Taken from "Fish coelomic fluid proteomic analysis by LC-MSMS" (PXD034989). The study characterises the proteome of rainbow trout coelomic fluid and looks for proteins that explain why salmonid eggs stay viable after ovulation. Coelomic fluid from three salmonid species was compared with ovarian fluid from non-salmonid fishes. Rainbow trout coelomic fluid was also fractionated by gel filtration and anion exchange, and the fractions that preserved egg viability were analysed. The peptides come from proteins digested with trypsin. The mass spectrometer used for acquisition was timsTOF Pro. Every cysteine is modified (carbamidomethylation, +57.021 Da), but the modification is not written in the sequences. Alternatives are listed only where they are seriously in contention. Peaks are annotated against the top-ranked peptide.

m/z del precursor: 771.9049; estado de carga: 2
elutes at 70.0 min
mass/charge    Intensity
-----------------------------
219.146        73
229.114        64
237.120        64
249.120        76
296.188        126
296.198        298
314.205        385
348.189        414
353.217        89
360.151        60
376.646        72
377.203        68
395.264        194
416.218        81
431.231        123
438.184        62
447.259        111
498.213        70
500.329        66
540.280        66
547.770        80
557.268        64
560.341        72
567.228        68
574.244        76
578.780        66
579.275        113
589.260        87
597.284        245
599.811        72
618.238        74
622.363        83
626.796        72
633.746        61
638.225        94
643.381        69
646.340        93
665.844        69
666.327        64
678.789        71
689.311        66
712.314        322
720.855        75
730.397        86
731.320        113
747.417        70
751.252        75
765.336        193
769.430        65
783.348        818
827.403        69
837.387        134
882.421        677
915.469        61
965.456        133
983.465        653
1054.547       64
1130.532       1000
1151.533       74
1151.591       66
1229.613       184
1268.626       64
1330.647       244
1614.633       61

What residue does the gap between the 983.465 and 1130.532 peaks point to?
The gap equals 147.067 and corresponds to phenylalanine (F), which has a residue mass of 147.068.

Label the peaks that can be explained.
b(3)-H2O	296.198
b(3)	314.205
int TVF	348.189
y(3)	377.203
b(4)-H2O	395.264
int VFTV	447.259
b(5)	560.341
y(5)-H2O	579.275
y(5)	597.284
b(6)-H2O	643.381
y(6)	712.314
y(7)-H2O	765.336
y(7)	783.348
y(8)	882.421
y(9)-H2O	965.456
y(9)	983.465
y(10)	1130.532
y(11)	1229.613
y(12)	1330.647

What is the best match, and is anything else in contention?
  VITVFTVADGYTEK, high, 99%

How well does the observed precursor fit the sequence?
We calculate m/z 771.9061, so the error is -1.6 ppm.